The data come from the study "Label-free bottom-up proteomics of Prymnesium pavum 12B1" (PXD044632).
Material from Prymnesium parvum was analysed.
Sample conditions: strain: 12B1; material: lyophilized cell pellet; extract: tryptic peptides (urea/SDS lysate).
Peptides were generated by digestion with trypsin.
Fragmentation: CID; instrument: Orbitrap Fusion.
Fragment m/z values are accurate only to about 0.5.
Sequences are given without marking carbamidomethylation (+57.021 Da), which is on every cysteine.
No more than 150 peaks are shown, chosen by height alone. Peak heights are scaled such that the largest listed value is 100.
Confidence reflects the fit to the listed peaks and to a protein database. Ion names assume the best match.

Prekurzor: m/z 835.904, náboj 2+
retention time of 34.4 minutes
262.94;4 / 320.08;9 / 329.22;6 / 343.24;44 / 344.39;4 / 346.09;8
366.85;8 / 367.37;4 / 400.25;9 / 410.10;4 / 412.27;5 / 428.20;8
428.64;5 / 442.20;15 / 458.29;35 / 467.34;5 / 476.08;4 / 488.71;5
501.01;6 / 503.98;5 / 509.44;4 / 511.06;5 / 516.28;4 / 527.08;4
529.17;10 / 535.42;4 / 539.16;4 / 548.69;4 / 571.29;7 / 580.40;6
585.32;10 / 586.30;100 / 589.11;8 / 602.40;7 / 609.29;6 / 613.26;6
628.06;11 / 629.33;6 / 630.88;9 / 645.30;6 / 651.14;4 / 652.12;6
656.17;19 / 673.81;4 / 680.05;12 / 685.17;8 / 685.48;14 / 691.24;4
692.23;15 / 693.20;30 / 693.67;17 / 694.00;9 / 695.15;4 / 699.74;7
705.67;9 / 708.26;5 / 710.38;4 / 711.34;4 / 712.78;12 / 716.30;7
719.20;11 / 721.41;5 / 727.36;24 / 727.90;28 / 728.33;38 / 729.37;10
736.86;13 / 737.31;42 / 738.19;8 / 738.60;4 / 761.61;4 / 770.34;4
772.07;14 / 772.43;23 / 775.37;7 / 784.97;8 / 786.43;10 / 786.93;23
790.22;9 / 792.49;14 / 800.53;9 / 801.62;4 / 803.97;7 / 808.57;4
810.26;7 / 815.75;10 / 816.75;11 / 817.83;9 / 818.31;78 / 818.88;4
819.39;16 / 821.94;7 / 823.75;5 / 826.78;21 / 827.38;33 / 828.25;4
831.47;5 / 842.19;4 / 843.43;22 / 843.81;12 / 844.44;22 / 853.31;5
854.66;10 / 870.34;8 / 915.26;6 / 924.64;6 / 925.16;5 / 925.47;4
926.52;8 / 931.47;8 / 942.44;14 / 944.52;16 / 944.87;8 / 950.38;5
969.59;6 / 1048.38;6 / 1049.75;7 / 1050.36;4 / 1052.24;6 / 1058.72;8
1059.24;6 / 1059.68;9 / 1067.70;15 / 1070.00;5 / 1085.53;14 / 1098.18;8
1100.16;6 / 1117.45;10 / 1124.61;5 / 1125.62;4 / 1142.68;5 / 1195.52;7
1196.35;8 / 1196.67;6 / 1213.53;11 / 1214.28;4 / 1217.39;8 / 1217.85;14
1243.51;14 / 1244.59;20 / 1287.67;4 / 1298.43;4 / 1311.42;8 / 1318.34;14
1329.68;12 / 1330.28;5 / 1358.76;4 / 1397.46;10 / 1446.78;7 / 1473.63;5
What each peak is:
- 343.24: y3 +PAR
- 458.29: y4 +D
- 529.17: y5 +A
- 586.30: y6 +G
- 685.48: y7 +V
- 786.43: y8 +T
- 843.43: y9 +G
- 944.52: y10 +T
- 1243.51: y13 +GQN
- 680.05: y14++ +D
- 737.31: y16++ +GG
- 428.20: b5
- 613.26: b7 +GQ
- 727.36: b8 +N
- 1085.53: b12
- 1142.68: b13 +G
- 1213.53: b14 +A
- 926.52: y10-H2O
- 467.34: b6-H2O
- 710.38: b8-NH3
- 1124.61: b13-H2O
- 1195.52: b14-H2O
- 400.25: a5
- 585.32: a7
- 827.38: precursor-H2O++
ID: VVGGDGQNTGTVGADPAR
Probability: 0.99
Monoisotopic mass: 1669.8020 Da; Share of listed intensity explained: 29%; Cleavages seen: 12 of 17; Organism: Prymnesium parvum; Measured neutral mass: 1669.793 Da; Order taken from the database: G6-Q7, P16-R18